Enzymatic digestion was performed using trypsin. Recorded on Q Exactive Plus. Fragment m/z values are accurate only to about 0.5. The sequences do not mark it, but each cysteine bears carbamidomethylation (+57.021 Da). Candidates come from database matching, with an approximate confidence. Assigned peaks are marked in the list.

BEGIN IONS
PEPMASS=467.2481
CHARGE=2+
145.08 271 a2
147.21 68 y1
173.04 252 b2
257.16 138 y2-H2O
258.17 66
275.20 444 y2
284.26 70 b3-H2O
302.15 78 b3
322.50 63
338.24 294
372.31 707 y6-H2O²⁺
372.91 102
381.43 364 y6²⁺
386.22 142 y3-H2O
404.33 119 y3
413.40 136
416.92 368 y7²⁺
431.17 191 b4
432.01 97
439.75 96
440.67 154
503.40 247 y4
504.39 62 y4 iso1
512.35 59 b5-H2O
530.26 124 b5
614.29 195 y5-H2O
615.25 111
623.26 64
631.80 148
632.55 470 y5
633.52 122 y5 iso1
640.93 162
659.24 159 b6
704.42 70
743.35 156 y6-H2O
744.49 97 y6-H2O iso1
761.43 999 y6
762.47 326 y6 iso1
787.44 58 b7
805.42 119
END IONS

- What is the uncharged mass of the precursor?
  The calculation (m/z − 1.00728) × 2 returns 932.482 Da.

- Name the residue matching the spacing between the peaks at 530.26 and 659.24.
  The separation is 128.98, consistent with glutamate (E) at residue mass 129.04.

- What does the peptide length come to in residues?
  8 residues long.

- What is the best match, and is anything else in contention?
  TAEEVEKK
Match probability: 99%

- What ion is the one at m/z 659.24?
  m/z 659.24 represents b6, namely the first 6 residues (TAEEVE), charge 1+.